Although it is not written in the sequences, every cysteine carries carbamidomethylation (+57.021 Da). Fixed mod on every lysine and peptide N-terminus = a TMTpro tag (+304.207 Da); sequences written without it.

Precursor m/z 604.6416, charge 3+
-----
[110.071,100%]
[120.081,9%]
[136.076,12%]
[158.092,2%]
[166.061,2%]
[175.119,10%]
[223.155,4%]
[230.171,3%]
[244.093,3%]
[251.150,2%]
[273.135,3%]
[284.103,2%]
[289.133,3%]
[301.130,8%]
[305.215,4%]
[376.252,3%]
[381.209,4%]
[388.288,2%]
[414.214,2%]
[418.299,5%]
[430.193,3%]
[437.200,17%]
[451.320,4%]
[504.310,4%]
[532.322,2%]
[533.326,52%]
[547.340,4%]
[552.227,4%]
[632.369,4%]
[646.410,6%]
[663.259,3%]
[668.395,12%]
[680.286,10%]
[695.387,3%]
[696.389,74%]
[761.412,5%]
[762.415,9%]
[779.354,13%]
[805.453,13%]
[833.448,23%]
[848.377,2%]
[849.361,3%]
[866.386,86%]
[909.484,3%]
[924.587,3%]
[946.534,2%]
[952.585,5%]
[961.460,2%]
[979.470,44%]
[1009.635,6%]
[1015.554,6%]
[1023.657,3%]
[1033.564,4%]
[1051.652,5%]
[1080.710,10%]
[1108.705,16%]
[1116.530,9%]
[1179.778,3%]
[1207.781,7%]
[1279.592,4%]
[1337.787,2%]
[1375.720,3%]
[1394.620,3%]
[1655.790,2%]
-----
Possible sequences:
1. LDYHISVQDMMR: secure
Formula: C72[13C]7H127N19[15N]2O23S2
Error: -0.1 ppm
Share of listed intensity explained: 81%
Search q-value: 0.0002
Protein's organism: Rattus norvegicus
Measured neutral mass: 1810.903 Da
Order not fixed by the main ion series: none
Assigned peaks:
110.071 immonium H
866.386 y7
696.389 b3
533.326 b2
979.470 y8
833.448 b4
437.200 y3
779.354 y6
805.453 a4
668.395 a3
136.076 immonium Y
175.119 y1
680.286 y5
1116.530 y9
301.130 int. YH
1015.554 b6-H2O
418.299 b1
552.227 y4
305.215 whole tag
223.155 int. HI-CO
1033.564 b6
1279.592 y10
273.135 int. YH-CO
1394.620 y11
430.193 int. SVQD
1375.720 b9
289.133 y2-NH3
849.361 y7-NH3
244.093 int. QD
663.259 y5-NH3
848.377 y7-H2O
251.150 int. HI
946.534 b5
158.092 y1-NH3
961.460 y8-H2O
414.214 int. YHI

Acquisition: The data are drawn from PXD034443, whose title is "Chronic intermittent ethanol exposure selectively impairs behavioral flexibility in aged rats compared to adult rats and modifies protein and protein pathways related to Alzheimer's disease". Source organism: Rattus norvegicus. The sample: material: hippocampus; time: young adult (8 weeks old at start); tmt mix: ethanol gavage and water gavage rats; fraction: 3. Digest: trypsin. The measurements were made on Q Exactive HF.